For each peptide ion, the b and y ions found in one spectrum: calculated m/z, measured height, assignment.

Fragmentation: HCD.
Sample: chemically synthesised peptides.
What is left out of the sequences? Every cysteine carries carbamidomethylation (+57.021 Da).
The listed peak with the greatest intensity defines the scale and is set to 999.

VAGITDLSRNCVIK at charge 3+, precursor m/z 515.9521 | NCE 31
<mz>147.1128</mz><i>140</i> (y1)
<mz>171.1128</mz><i>310</i> (b2)
<mz>228.1343</mz><i>80</i> (b3)
<mz>260.1969</mz><i>110</i> (y2)
<mz>495.2817</mz><i>90</i> (y8++)
<mz>552.7952</mz><i>30</i> (y9++)
<mz>594.2955</mz><i>20</i> (b11++)
<mz>603.3190</mz><i>270</i> (y10++)
<mz>659.8610</mz><i>60</i> (y11++)
<mz>688.3718</mz><i>999</i> (y12++)
<mz>723.8903</mz><i>689</i> (y13++)
<mz>876.4720</mz><i>20</i> (y7)
<mz>989.5561</mz><i>10</i> (y8)
<mz>1104.5830</mz><i>10</i> (y9)
<mz>1187.5837</mz><i>30</i> (b11)
<mz>1205.6307</mz><i>20</i> (y10)

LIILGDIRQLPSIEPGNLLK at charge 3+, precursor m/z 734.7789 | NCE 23
<mz>227.1754</mz><i>550</i> (b2)
<mz>340.2595</mz><i>348</i> (b3)
<mz>453.3435</mz><i>145</i> (b4)
<mz>511.8215</mz><i>188</i> (b9++)
<mz>534.3084</mz><i>304</i> (y10++)
<mz>568.3635</mz><i>130</i> (b10++)
<mz>641.3981</mz><i>188</i> (y6)
<mz>660.4059</mz><i>29</i> (b12++)
<mz>732.9303</mz><i>29</i> (y13++)
<mz>770.4407</mz><i>72</i> (y7)
<mz>781.4692</mz><i>29</i> (b14++)
<mz>789.4723</mz><i>130</i> (y14++)
<mz>846.9858</mz><i>87</i> (y15++)
<mz>875.4965</mz><i>883</i> (y16++)
<mz>883.5247</mz><i>29</i> (y8)
<mz>932.0386</mz><i>608</i> (y17++)
<mz>970.5568</mz><i>72</i> (y9)
<mz>988.5806</mz><i>999</i> (y18++)
<mz>1022.6357</mz><i>87</i> (b9)
<mz>1067.6095</mz><i>376</i> (y10)
<mz>1135.7197</mz><i>145</i> (b10)

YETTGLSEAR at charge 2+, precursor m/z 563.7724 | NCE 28
<mz>175.1190</mz><i>30</i> (y1)
<mz>246.1561</mz><i>150</i> (y2)
<mz>293.1132</mz><i>999</i> (b2)
<mz>367.1956</mz><i>30</i> (y7++)
<mz>375.1987</mz><i>60</i> (y3)
<mz>394.1609</mz><i>150</i> (b3)
<mz>417.7194</mz><i>60</i> (y8++)
<mz>462.2307</mz><i>300</i> (y4)
<mz>552.2300</mz><i>10</i> (b5)
<mz>575.3148</mz><i>110</i> (y5)
<mz>632.3362</mz><i>430</i> (y6)
<mz>733.3839</mz><i>310</i> (y7)
<mz>834.4316</mz><i>809</i> (y8)
<mz>963.4742</mz><i>90</i> (y9)

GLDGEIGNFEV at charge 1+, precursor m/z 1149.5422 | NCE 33
<mz>171.1128</mz><i>270</i> (b2)
<mz>247.1288</mz><i>110</i> (y2)
<mz>286.1397</mz><i>410</i> (b3)
<mz>343.1612</mz><i>280</i> (b4)
<mz>394.1973</mz><i>150</i> (y3)
<mz>472.2038</mz><i>999</i> (b5)
<mz>585.2878</mz><i>190</i> (b6)
<mz>642.3093</mz><i>170</i> (b7)
<mz>678.3457</mz><i>90</i> (y6)
<mz>756.3522</mz><i>70</i> (b8)
<mz>903.4207</mz><i>180</i> (b9)

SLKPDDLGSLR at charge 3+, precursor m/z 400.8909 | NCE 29
<mz>175.1190</mz><i>100</i> (y1)
<mz>188.1212</mz><i>20</i> (y3++)
<mz>201.1234</mz><i>60</i> (b2)
<mz>288.2030</mz><i>80</i> (y2)
<mz>328.6661</mz><i>40</i> (b6++)
<mz>329.2183</mz><i>30</i> (b3)
<mz>375.2350</mz><i>140</i> (y3)
<mz>432.2565</mz><i>999</i> (y4)
<mz>436.7273</mz><i>30</i> (y8++)
<mz>500.7747</mz><i>100</i> (y9++)
<mz>541.2980</mz><i>40</i> (b5)
<mz>545.3406</mz><i>50</i> (y5)
<mz>656.3250</mz><i>440</i> (b6)
<mz>660.3675</mz><i>20</i> (y6)
<mz>775.3945</mz><i>20</i> (y7)
<mz>872.4472</mz><i>70</i> (y8)